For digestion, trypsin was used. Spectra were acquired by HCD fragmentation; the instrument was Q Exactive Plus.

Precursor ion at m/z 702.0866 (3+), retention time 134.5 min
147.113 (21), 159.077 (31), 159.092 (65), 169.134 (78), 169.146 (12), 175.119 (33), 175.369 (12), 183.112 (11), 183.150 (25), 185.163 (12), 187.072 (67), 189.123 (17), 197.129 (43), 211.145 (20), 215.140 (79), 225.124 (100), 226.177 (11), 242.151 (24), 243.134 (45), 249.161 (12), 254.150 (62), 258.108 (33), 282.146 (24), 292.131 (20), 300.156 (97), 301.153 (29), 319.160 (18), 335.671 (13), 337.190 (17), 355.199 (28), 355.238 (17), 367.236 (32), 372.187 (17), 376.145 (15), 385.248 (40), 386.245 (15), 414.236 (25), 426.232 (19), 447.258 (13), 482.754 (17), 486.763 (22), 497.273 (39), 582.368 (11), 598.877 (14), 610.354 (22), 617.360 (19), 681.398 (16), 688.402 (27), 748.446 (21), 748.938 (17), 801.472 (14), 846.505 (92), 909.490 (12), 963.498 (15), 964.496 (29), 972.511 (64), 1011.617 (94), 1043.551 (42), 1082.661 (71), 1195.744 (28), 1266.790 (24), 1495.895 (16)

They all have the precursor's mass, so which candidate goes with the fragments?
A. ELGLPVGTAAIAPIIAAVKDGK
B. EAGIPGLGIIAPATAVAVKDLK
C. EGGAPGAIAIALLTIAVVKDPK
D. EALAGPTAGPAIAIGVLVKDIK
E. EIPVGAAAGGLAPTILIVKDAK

ELGLPVGTAAIAPIIAAVKDGK, option A. Totals of matched b and y ions: 16 for A, 2 for B, 3 for C, 1 for D and 2 for E.

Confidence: 99%
Peak annotations: 147.113 is y1 +K; 319.160 is y3 +DG; 447.258 is y4 +K; 617.360 is y6 +AV; 688.402 is y7 +A; 801.472 is y8 +I; 1011.617 is y10 +PI; 1082.661 is y11 +A; 1195.744 is y12 +I; 1266.790 is y13 +A; 1495.895 is y16 +GTA; 748.446 is y16 2+; 846.505 is y18 2+ +PV; 243.134 is b2 +EL; 300.156 is b3 +G; 909.490 is b10; 301.153 is y3-H2O; 225.124 is b2-H2O; 282.146 is b3-H2O; 215.140 is a2; 159.077 is internal GT; 169.134 is internal PV-CO; 183.150 is internal LP-CO; 197.129 is internal PV; 211.145 is internal LP; 242.151 is internal AAV; 254.150 is internal PVG; 355.199 is internal PVGT; 367.236 is internal GLPV; 414.236 is internal AVKD; 426.232 is internal PVGTA; 497.273 is internal PVGTAA